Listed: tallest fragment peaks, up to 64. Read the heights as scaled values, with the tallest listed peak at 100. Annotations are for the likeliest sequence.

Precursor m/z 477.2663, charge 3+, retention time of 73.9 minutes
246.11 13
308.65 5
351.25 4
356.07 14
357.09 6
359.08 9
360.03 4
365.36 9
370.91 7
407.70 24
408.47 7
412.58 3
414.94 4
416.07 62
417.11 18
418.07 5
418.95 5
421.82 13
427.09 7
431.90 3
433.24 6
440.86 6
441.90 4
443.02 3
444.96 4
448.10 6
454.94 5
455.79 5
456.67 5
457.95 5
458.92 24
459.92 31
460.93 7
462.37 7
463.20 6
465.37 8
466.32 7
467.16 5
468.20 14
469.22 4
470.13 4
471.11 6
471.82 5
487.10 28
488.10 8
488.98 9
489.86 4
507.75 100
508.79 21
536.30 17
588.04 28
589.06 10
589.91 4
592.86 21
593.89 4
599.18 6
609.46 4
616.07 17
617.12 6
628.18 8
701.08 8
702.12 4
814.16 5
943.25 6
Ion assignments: 246.11: y2 +AR, 359.08: y3 +L, 416.07: y4 +G, 487.10: y5 +A, 616.07: y6 +E, 365.36: y7++ +L, 421.82: y8++ +L, 488.98: b5, 588.04: b6 +V, 701.08: b7 +L, 814.16: b8 +L, 407.70: b8++, 943.25: b9 +E, 507.75: b10++ +A, 536.30: b11++ +G, 592.86: b12++ +L, 628.18: b13++ +A, 470.13: y5-NH3, 356.07: y7-H2O++, 417.11: y4 M+1, 488.10: y5 M+1, 589.06: b6 M+1, 617.12: y6 M+1, 702.12: b7 M+1
Top hit: TNMAAVLLEAGLAR - 99%
PTMs: none
Calculated monoisotopic mass: 1428.7759 Da
Mass error: +0.8 ppm
Share of listed intensity explained: 61%
Bonds covered: 9 of 13
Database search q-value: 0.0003
Observed mass: 1428.777 Da
Order taken from the database: T1-A5

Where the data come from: The peptides result from digestion with trypsin. The fragments were produced by CID. MS2 resolution: low (0.5 m/z tolerance).